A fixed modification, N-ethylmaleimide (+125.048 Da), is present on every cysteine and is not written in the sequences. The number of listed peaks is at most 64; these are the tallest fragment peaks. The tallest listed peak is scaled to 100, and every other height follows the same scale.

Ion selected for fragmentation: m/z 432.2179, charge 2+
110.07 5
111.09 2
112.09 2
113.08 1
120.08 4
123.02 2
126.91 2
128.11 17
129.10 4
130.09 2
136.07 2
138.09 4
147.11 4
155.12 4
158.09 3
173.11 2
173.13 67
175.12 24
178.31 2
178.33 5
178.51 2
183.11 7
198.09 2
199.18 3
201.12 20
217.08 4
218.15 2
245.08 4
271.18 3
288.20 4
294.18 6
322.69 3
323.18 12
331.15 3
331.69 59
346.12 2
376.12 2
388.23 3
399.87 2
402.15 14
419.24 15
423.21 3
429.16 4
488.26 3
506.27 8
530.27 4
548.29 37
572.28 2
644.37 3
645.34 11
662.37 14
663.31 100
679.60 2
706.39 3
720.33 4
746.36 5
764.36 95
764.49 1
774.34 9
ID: VTDEMLR
Confidence: 0.99
Formula: C35H62N10O13S | Measured neutral mass: 862.421 Da | Order not shown by the fragments: none
Annotated peaks:
ion	m/z
y5	663.31
y6	764.36
a2	173.13
y4	548.29
y1	175.12
b2	201.12
y3	419.24
b2-H2O	183.11
y2	288.20
internal-TD	217.08
internal-DE	245.08
y4-H2O	530.27
precursor-H2O^2	423.21
y1-NH3	158.09
y2-NH3	271.18
internal-TDE	346.12
internal-DEM	376.12
R-NH3 immonium	112.09

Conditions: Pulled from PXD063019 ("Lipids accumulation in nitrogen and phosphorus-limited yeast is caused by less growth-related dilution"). Species in the dataset: Yarrowia lipolytica and Rhodotorula toruloides. Sample details: strain: IFO0880; material: cells; method: label-free data-dependent acquisition, Orbitrap Fusion Lumos. Digested with trypsin. Ion dissociation was performed by HCD.